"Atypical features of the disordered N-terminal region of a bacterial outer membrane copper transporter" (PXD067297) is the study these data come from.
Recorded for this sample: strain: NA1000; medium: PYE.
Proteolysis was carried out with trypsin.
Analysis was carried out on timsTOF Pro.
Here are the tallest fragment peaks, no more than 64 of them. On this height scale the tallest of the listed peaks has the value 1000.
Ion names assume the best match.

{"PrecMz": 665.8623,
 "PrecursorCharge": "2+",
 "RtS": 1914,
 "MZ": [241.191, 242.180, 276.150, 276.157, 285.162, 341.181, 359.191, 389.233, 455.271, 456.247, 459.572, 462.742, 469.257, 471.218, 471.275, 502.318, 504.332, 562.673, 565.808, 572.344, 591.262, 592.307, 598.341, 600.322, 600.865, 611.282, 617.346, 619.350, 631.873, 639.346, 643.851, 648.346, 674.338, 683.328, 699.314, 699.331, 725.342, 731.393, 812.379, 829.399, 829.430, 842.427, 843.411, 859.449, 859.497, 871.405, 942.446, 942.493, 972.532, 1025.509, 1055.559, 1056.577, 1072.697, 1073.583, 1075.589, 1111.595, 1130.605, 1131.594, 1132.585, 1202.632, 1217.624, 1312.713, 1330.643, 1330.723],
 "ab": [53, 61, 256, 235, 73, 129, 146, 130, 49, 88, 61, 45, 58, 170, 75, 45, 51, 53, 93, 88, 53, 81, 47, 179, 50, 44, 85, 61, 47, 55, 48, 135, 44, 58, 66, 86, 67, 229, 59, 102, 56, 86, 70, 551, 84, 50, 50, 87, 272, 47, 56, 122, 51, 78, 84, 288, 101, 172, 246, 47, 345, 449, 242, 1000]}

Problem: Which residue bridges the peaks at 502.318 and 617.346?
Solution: The spacing comes out at 115.028. That corresponds to aspartate (D), residue mass 115.027.

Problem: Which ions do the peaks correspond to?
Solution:
- 276.157: y2
- 389.233: y3
- 502.318: y4
- 617.346: y5
- 731.393: y6
- 859.449: y7
- 972.532: y8
- 1073.583: y9
- 1130.605: y10
- 565.808: y10++
- 1217.624: y11
- 359.191: b4
- 829.399: b8
- 942.493: b9
- 1055.559: b10
- 600.322: y5-NH3
- 842.427: y7-NH3
- 1056.577: y9-NH3
- 341.181: b4-H2O
- 812.379: b8-NH3
- 1330.723: prec
- 456.247: internal-NDIL
- 471.218: internal-IQND

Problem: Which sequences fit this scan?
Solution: LSGTIQNDILKE
Match confidence: 0.99

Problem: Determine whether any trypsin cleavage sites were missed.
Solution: Yes: after K11 (1 in all).

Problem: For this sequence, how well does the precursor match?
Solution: Calculation gives m/z 665.8643, hence an error of -3.0 ppm.